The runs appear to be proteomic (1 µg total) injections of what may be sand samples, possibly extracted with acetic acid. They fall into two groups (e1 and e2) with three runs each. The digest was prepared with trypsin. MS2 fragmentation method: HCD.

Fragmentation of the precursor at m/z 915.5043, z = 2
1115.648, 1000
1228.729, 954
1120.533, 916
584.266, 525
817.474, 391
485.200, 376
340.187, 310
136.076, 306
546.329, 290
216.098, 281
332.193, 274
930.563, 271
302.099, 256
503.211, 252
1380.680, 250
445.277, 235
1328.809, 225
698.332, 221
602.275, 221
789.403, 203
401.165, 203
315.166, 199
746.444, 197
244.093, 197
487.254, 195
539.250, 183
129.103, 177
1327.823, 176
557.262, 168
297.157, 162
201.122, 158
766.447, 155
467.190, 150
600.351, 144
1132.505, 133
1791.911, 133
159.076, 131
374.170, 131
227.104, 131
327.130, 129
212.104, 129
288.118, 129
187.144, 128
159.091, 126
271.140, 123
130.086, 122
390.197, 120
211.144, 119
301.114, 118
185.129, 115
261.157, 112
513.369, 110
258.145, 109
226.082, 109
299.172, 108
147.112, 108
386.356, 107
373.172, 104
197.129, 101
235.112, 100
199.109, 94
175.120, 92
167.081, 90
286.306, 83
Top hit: TGENTVIGQIASLTLGQK [firm]
Mods: none; Formula: C78H136N22O28; Explained intensity: 53%; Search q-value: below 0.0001; Stretches of unproven order: T1-G2, N4-T5, G8-Q9, S12-L13, G16-Q17
Peaks accounted for: y1-H2O+ (129.10), y1-NH3+ (130.09), y1+ (147.11), b2+ (159.08), IA internal (185.13), TV internal (201.12), NT internal (216.10), EN-H2O internal (226.08), EN internal (244.09), y2-NH3+ (258.15), b3+ (288.12), IGQ internal (299.17), GEN internal (301.11), y3-NH3+ (315.17), y3+ (332.19), y4+ (445.28), b5-H2O+ (485.20), b5+ (503.21), y5+ (546.33), b6-H2O+ (584.27), b6+ (602.28), b7-NH3+ (698.33), y7+ (746.44), y8+ (817.47), y9+ (930.56), y11+ (1115.65), y12+ (1228.73)